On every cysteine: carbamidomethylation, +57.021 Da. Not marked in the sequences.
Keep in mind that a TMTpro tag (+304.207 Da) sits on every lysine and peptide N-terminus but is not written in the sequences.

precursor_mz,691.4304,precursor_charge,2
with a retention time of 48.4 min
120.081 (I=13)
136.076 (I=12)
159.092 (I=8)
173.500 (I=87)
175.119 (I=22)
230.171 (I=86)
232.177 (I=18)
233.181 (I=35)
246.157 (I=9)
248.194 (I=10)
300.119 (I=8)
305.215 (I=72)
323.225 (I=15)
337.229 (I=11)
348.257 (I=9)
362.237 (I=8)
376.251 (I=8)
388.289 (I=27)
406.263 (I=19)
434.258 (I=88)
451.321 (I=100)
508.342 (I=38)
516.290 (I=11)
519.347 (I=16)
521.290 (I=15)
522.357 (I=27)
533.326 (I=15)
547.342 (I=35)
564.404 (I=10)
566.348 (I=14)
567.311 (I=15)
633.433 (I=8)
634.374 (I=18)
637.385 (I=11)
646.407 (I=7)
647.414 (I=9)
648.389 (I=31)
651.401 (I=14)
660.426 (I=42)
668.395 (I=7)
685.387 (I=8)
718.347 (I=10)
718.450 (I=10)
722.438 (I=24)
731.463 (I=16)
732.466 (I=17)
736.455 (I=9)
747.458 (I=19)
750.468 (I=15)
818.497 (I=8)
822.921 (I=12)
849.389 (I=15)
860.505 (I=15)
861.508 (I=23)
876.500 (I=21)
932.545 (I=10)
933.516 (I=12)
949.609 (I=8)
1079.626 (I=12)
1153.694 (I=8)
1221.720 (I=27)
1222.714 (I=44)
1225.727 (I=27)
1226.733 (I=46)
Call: ELIAEAK (prob. 60%) or ELLAEAK (prob. 35%)
I/L variants: identical fragment masses.
Neutral mass: 1380.846 Da
Marked peaks (first sequence):
whole tag: 305.215
a1: 406.263
b1: 434.258
y1: 451.321
a2: 519.347
y2: 522.357
b2: 547.342
y3-NH3: 634.374
y3: 651.401
b3: 660.426
y4: 722.438
b4: 731.463
y5-NH3: 818.497
b5: 860.505
Likely co-fragmented peptide: TIELDGK, charge 2, m/z 692.42; its peaks: y2 508.342, b3 648.389, y4 736.455, b5 876.500, b6 933.516

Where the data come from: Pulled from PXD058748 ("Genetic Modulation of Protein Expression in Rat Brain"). Source organism: Rattus norvegicus. Conditions of this sample: material: whole brain. Enzymatic digestion was performed using trypsin. Precursors were fragmented using HCD; instrument: Orbitrap Fusion.